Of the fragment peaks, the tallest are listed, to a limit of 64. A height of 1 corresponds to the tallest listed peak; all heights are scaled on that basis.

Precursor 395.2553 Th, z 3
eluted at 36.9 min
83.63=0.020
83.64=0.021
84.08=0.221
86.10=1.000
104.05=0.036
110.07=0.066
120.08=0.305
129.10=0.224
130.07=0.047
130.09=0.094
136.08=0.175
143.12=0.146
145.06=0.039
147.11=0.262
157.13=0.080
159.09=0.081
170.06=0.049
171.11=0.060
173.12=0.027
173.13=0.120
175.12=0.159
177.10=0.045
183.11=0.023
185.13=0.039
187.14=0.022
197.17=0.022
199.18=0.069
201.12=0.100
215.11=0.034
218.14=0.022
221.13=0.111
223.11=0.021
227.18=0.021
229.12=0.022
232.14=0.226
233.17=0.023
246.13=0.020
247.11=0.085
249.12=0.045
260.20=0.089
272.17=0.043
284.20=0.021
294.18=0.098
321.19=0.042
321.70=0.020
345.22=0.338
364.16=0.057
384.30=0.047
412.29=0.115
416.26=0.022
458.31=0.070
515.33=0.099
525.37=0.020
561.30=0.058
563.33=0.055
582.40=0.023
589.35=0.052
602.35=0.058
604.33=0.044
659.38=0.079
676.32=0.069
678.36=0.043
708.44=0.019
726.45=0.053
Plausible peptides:
1) KIGIIGSGLIGR [very strong]
PTMs: none; Calculated mass: 1182.7448 Da; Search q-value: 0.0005; From protein: 3-hydroxyacyl-CoA dehydrogenase (PSYICH_LOCUS10169, A0A9P0D389); Location: 5-16; Measured neutral mass: 1182.744 Da
Marked peaks:
175.12  y1+
232.14  y2+
345.22  y3+
173.12  y3++
458.31  y4+
515.33  y5+
659.38  y7+
412.29  b4+
525.37  b5+
582.40  b6+
726.45  b8+
215.11  y2-NH3+
321.19  y7-H2O++
708.44  b8-H2O+
384.30  a4+
284.20  internal IGI
84.08  Imm-K-NH3
86.10  Imm-L/I

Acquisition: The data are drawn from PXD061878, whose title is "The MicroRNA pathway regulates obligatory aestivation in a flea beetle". Origin (species): Psylliodes chrysocephalus. The sample: material: whole body, adult females (pool of 4). Proteolysis was carried out with trypsin. Instrument = Q Exactive; fragmentation = HCD.